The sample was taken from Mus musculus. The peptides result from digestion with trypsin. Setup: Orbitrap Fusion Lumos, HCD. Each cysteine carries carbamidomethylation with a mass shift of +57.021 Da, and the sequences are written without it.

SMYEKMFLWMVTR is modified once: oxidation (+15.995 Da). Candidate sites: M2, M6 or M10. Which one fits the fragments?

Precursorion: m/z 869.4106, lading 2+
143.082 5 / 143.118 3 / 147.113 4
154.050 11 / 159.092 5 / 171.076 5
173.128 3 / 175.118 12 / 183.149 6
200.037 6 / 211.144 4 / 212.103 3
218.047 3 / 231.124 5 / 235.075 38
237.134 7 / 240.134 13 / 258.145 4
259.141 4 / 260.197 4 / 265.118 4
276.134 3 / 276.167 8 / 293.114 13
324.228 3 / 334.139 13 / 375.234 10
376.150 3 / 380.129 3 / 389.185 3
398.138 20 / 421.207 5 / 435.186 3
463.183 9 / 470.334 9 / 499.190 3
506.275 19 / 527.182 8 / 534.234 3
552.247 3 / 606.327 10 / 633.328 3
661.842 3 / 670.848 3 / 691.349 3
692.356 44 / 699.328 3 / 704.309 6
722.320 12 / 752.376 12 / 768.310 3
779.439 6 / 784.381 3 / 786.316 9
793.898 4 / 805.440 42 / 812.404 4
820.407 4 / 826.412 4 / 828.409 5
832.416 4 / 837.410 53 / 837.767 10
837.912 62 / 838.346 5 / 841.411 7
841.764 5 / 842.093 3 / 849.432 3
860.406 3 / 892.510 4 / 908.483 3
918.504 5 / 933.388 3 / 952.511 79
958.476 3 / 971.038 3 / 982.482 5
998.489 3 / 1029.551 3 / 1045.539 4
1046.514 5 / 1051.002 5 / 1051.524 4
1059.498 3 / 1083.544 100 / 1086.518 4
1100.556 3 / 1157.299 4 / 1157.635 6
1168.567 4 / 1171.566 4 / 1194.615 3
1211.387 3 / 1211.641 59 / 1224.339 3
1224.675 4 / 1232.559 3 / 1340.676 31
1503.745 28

When tested against b2 at 235.075, y8 at 1083.544 and y9 at 1211.641, the placement at M2 holds and the placement at M6 does not. The ion evidence from y7 at 952.511, y8 at 1083.544 and y9 at 1211.641 matches a modified M2 and not a modification on M10. The modified site is M2, giving SM[+15.9949]YEKMFLWMVTR.

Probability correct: 99%
Ion assignments: 159.092 -> imm. W, 171.076 -> b2-CH4SO, 175.118 -> y1, 235.075 -> b2, 240.134 -> internal EK-H2O, 258.145 -> internal EK, 259.141 -> y2-NH3, 265.118 -> internal YE-CO, 276.167 -> y2, 293.114 -> internal YE, 334.139 -> b3-CH4SO, 375.234 -> y3, 380.129 -> b3-H2O, 389.185 -> internal EKM, 398.138 -> b3, 421.207 -> internal YEK, 463.183 -> b4-CH4SO, 499.190 -> a4, 506.275 -> y4, 527.182 -> b4, 552.247 -> internal YEKM, 606.327 -> y9(2+), 661.842 -> y10-H2O(2+), 670.848 -> y10(2+), 692.356 -> y5, 722.320 -> b6-CH4SO, 752.376 -> y11(2+), 768.310 -> b6-H2O, 786.316 -> b6, 805.440 -> y6, 837.410 -> precursor-CH4SO(2+), 837.912 -> precursor-CH4SO(2+)+i, 860.406 -> precursor-H2O(2+), 933.388 -> b7, 952.511 -> y7, 1083.544 -> y8, 1194.615 -> y9-NH3, 1211.641 -> y9, 1232.559 -> b9, 1340.676 -> y10, 1503.745 -> y11